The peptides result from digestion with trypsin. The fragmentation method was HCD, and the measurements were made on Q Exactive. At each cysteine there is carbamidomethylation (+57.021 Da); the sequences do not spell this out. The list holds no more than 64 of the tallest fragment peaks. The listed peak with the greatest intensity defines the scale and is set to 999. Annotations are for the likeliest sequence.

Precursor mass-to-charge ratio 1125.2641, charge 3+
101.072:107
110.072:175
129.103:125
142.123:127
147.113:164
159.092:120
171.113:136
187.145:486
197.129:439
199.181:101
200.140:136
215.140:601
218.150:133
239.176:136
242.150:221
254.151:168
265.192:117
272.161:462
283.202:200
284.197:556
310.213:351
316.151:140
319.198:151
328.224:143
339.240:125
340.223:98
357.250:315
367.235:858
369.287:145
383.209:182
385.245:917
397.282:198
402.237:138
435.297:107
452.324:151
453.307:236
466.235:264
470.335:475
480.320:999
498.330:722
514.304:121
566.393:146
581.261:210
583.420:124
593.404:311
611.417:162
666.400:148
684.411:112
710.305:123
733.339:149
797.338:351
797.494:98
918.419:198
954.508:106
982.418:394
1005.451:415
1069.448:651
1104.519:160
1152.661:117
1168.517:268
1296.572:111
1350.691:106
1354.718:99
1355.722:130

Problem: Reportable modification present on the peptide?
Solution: Yes, list oxidation on M27.

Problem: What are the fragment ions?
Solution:
* 101.072 = Imm-Q
* 110.072 = Imm-H
* 129.103 = y1-H2O
* 147.113 = y1
* 159.092 = Imm-W
* 171.113 = LG internal
* 187.145 = a2
* 197.129 = b2-H2O
* 200.140 = y2-H2O
* 215.140 = b2
* 218.150 = y2
* 242.150 = QI internal
* 254.151 = TLG-H2O internal
* 272.161 = TLG internal
* 284.197 = LGL internal
* 310.213 = b3-H2O
* 316.151 = ISD internal
* 319.198 = y3
* 328.224 = b3
* 357.250 = a4
* 367.235 = b4-H2O
* 385.245 = b4
* 397.282 = LGLI internal
* 402.237 = y4-CH4SO
* 466.235 = y4
* 470.335 = a5
* 480.320 = b5-H2O
* 498.330 = b5
* 514.304 = LIWT internal
* 581.261 = y5
* 583.420 = a6
* 593.404 = b6-H2O
* 611.417 = b6
* 710.305 = y6
* 733.339 = y7-CH4SO
* 797.338 = y7
* 797.494 = b7
* 918.419 = y17-NH3++
* 982.418 = y9
* 1005.451 = y10-CH4SO
* 1069.448 = y10
* 1104.519 = y11-CH4SO
* 1168.517 = y11
* 1296.572 = y12

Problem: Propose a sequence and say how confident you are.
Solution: LTLGLIWTIILHFQISDIQVSGQSEDM[+15.9949]TAK - 0.99

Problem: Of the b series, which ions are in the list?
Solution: b2, b3, b4, b5, b6 and b7.

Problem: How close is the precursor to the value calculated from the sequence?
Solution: That is an error of +1.9 ppm, since the calculated m/z is 1125.2619.

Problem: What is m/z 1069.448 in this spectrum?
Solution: The identity of the m/z 1069.448 peak is y10: the last 10 residues (SGQSEDMTAK), charge 1+.